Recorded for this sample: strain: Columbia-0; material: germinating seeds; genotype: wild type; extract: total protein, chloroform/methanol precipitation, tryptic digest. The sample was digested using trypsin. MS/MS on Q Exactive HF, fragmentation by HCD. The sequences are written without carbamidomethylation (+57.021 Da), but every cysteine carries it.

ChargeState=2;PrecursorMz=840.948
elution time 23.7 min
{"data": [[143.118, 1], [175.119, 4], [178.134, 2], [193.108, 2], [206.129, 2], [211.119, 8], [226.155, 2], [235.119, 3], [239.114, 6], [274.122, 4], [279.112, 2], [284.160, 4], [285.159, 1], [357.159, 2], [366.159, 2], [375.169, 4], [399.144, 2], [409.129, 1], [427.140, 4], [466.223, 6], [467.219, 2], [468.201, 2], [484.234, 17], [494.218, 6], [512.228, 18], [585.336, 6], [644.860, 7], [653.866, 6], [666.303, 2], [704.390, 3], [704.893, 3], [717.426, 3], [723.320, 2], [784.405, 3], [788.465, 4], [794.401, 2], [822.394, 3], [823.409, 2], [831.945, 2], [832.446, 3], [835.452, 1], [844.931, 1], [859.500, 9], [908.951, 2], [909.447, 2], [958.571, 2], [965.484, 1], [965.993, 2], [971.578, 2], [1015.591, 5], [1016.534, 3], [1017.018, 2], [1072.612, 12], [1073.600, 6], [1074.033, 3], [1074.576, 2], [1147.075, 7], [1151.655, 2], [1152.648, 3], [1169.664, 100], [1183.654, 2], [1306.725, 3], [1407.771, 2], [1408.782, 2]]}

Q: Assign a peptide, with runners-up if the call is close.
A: LCTHPGGVAASLTVAAR
Conf.: 0.99

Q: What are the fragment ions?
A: y13 1169.66, b4 512.23, a4 484.23, y12 1072.61, y9 859.50, int TH-CO 211.12, y14-H2O^2 644.86, b4-H2O 494.22, y13^2 585.34, y14^2 653.87, int TH 239.11, y11 1015.59, b2 274.12, y1 175.12, y8 788.47, b3 375.17, int HP 235.12, y16^2 784.41, y7 717.43, y15^2 isotope 704.89, y14 1306.73, parent-H2O^2 isotope 832.45, y15^2 704.39, b8 822.39, y13-NH3 1152.65, y15 isotope 1408.78, parent-H2O^2 831.95, y15 1407.77, y10 958.57, y13-H2O 1151.66, a8 794.40, b7 723.32, b3-H2O 357.16, b6 666.30, int CTH 399.14